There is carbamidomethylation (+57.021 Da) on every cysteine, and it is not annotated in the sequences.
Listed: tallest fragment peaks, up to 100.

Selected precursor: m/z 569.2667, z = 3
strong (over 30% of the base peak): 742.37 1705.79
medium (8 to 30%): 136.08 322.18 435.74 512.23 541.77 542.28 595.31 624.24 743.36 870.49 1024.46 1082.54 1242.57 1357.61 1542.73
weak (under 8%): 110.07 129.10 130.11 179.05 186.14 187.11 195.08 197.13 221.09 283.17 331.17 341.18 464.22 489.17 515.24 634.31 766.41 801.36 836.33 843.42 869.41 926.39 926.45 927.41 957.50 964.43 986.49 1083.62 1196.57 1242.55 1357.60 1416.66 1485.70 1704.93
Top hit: YGKDCPDKFCLFR - secure
Mods: only the fixed ones; Molecular formula: C76H112N20O21S2; Precursor mass error: +1.8 ppm; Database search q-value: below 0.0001; Neutral mass: 1704.778 Da; Residues whose order the peaks leave open: P6-D7, C10-L11, F12-R13
Explained peaks: 136.08 imm Y, 221.09 b2, 322.18 y2, 435.74 y6 2+, 464.22 b4, 541.77 y8 2+, 595.31 y4, 624.24 b5, 742.37 y5, 743.36 y11 2+, 836.33 b7, 964.43 b8, 1082.54 y8, 1242.57 y9, 1357.61 y10, 1485.70 y11, 1542.73 y12, 1705.79 parent

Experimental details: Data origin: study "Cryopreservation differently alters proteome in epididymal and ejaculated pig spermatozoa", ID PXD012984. The sample originates from Sus scrofa domesticus. Sample conditions: material: spermatozoa. Protease: trypsin. The measurements were made on TripleTOF 5600.